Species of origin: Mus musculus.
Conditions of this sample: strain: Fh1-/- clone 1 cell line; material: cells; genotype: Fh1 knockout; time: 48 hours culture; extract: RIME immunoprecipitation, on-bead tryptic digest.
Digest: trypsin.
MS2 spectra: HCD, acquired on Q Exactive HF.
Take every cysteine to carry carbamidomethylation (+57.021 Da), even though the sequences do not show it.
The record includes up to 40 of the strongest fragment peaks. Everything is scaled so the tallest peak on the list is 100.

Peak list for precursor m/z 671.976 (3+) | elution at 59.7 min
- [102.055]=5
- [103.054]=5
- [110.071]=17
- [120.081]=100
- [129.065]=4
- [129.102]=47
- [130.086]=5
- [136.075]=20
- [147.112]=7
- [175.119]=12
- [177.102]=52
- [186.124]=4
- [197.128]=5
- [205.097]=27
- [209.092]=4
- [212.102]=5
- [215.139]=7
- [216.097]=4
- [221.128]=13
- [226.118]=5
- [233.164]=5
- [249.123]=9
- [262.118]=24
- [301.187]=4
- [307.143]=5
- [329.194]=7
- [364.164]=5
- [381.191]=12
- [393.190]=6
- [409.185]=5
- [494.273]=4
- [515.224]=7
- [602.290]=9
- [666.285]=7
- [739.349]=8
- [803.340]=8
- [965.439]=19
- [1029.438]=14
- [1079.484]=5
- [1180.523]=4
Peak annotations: 102.055 is imm. E; 110.071 is imm. H; 120.081 is imm. F; 175.119 is y(1); 177.102 is a(2); 197.128 is internal IT-H2O; 205.097 is b(2); 212.102 is internal NP; 215.139 is internal IT; 216.097 is internal TN; 221.128 is internal TF-CO; 249.123 is internal TF; 262.118 is b(3); 329.194 is y(3)-CH4SO; 381.191 is a(4); 393.190 is y(3); 409.185 is b(4); 515.224 is y(9)++; 602.290 is y(6)-CH4SO; 666.285 is y(6); 739.349 is y(7)-CH4SO; 803.340 is y(7); 965.439 is y(9)-CH4SO; 1029.438 is y(9); 1079.484 is y(10)-CH4SO; 1180.523 is y(11)-CH4SO
Proposed peptides:
#1 GFGFITFTNPEHASDAM(ox)R [0.90]
PTMs: oxidation on M17
Chemical formula: C89H128N24O28S
Share of listed intensity explained: 76%
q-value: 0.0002
Neutral mass: 2012.906 Da
Order not fixed by the main ion series: G1-F2, I5-N9, P10-E11, A13-D15, A16-M17